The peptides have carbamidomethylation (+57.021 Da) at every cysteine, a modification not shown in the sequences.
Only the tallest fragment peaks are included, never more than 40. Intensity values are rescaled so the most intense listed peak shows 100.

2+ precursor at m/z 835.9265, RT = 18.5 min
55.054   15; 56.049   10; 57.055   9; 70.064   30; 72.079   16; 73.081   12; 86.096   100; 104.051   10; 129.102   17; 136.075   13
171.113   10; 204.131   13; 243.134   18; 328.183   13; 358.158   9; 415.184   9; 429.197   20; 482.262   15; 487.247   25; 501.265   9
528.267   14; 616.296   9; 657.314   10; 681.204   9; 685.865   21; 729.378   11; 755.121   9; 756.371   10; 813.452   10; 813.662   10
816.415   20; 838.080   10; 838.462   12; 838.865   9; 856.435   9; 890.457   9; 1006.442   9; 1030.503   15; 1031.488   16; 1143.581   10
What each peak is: y2 204.13; y5 487.25; y6 616.30; y7 729.38; y8 816.42; y10 1030.50; y11 1143.58; b3 328.18; b5 528.27; b7 756.37; y1-H2O 129.10; int(IE) 243.13; int(DIE) 358.16; int(DIEA) 429.20; imm(P) 70.06; imm(V) 72.08; imm(L/I) 86.10
Ranked matches:
1. VDIEALDVSLEGPEGK (99%)
Chemical formula: C72H119N17O28; Calculated mass: 1669.8410 Da; Precursor error: -1.6 ppm; Intensity explained: 58%; Backbone bonds with an ion: 9 of 15; Protein match: AHNAK nucleoprotein (AHNAK, A0ABB5UP96); Observed mass: 1669.838 Da; Stretches of unproven order: V1-I3, E4-A5, G12-E14, G15-K16

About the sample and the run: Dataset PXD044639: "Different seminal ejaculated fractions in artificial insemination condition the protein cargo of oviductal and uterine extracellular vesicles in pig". The biological material was derived from Sus scrofa domesticus. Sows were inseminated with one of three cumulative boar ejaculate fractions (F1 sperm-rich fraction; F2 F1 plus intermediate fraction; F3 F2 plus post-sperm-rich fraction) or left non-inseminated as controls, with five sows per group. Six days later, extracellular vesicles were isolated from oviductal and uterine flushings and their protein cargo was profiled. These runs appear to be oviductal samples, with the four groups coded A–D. The sample: strain: Large White x Landrace crossbred sows; time: day 6 after onset of estrus or insemination; method: Agilent 6550 Q-TOF, reversed-phase C18, positive ESI, auto MS/MS. The proteins underwent trypsin digestion. MS/MS fragmentation: CID.